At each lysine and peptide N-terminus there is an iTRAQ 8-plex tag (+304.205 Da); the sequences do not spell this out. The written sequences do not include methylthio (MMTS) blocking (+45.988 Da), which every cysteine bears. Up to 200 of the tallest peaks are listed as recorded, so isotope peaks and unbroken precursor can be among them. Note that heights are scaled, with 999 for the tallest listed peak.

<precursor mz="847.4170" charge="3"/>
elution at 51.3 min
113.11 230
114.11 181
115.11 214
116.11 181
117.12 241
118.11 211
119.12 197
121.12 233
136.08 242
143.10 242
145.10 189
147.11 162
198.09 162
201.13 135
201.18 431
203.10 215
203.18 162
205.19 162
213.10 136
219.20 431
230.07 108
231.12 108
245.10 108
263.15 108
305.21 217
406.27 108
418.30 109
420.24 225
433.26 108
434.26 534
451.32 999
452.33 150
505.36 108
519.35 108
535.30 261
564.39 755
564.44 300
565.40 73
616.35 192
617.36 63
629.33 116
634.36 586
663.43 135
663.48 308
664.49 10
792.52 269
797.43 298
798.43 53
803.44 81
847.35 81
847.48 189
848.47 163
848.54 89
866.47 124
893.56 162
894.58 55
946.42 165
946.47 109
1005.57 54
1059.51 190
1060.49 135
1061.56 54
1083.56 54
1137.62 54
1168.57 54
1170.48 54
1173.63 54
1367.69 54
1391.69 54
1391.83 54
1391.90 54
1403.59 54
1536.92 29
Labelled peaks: tag reporter = 113.11, tag reporter = 114.11, tag reporter = 115.11, tag reporter = 116.11, tag reporter = 117.12, tag reporter = 118.11, tag reporter = 119.12, tag reporter = 121.12, Y immonium = 136.08, cleaved tag = 305.21, b1 = 434.26, y1 = 451.32, b2 = 535.30, y2 = 564.39, y2 isotope = 565.40, b3 = 634.36, y3 = 663.48, y3 isotope = 664.49, y4 = 792.52, b4 = 797.43, b4 isotope = 798.43, y5 = 893.56, b5 = 946.42, y6-NH3 = 1005.57, b6 = 1059.51, y7 = 1137.62, y9 = 1367.69, b9 = 1403.59
Top hit: ETVYCLNDDDETEVLK (prob. 99%)
Modifications: only the fixed ones | Elemental formula: C94[13C]14H174N24[15N]2O39S2 | Monoisotopic mass: 2539.2283 Da | Error: +0.3 ppm | Share of listed intensity explained: 54% | Bond coverage: 13 of 15 | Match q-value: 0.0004 | Protein: X-ray repair cross-complementing protein 5 (XRCC5, P13010) | Species: Homo sapiens | Measured neutral mass: 2539.229 Da | Order not shown by the fragments: D10-E11

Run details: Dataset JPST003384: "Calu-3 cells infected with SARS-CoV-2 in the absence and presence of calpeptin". Derived from Homo sapiens. Sample conditions: strain: Calu-3; material: cells. enzyme=trypsin. Spectra from TripleTOF 5600.